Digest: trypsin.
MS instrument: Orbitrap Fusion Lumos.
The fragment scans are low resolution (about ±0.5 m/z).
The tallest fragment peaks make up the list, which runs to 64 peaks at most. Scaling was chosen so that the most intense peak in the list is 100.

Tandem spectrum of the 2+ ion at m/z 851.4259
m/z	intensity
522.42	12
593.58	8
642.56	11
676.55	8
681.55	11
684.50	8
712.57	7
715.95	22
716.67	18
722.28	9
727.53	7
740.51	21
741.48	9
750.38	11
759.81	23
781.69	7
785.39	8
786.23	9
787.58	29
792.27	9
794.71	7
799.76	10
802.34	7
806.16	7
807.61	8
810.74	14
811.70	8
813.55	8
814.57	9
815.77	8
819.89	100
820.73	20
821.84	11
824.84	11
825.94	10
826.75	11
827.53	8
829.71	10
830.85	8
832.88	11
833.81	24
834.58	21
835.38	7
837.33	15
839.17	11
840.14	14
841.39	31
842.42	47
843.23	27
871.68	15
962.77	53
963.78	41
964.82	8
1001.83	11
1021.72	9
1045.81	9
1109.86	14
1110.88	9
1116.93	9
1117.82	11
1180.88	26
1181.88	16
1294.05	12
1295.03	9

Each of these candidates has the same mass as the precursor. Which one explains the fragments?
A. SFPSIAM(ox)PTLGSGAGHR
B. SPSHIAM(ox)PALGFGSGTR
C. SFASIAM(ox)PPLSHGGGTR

B fits best.

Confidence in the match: 99%
Fragment assignments:
* 522.42 = b(5)
* 593.58 = b(6)
* 681.55 = y(7)
* 712.57 = a(7)
* 740.51 = b(7)
* 741.48 = b(7) iso1
* 759.81 = y(15)²⁺
* 794.71 = y(8)
* 842.42 = p-H2O²⁺
* 962.77 = y(10)
* 963.78 = y(10) iso1
* 1021.72 = b(10)
* 1109.86 = y(11)
* 1110.88 = y(11) iso1
* 1180.88 = y(12)
* 1181.88 = y(12) iso1
* 1294.05 = y(13)
* 1295.03 = y(13) iso1